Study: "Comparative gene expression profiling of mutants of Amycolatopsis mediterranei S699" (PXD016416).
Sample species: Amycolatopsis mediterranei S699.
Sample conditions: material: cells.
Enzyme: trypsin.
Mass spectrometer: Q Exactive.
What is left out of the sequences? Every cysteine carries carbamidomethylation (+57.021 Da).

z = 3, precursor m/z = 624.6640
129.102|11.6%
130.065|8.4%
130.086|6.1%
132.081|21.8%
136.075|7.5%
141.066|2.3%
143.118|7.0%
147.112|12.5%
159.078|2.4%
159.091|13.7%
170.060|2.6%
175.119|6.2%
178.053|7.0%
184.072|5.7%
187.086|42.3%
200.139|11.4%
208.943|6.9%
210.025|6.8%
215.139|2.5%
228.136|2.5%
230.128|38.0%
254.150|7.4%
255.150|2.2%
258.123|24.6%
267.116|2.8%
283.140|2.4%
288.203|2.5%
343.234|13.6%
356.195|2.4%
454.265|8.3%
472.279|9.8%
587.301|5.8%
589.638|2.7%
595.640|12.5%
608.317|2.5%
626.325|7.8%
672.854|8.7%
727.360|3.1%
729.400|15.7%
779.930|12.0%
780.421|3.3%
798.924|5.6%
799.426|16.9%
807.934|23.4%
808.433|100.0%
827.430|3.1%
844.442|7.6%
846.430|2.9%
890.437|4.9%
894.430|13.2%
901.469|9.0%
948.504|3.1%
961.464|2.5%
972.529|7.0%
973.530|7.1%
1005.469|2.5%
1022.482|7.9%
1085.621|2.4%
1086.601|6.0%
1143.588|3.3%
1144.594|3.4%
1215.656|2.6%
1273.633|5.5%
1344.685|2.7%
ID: AWGTIEELKEKDEPVK (prob. 98%)
Mods: none | Calculated mass: 1870.9676 Da | Error: +1.3 ppm | Bonds covered: 8 of 15 | Measured neutral mass: 1870.970 Da | Stretches of unproven order: A1-W2, G3-E7, E10-K11, P14-V15
Peaks accounted for:
  230.128 a2
  258.123 b2
  807.934 y14^2+
  799.426 y14-17^2+
  159.091 immonium W
  343.234 y3
  147.112 y1
  129.102 y1-18
  472.279 y4
  454.265 y4-18
  844.442 y7
  973.530 y8 M+1
  972.529 y8
  130.086 y1-17
  587.301 y5
  798.924 y14-18^2+
  827.430 y7-17
  1085.621 y9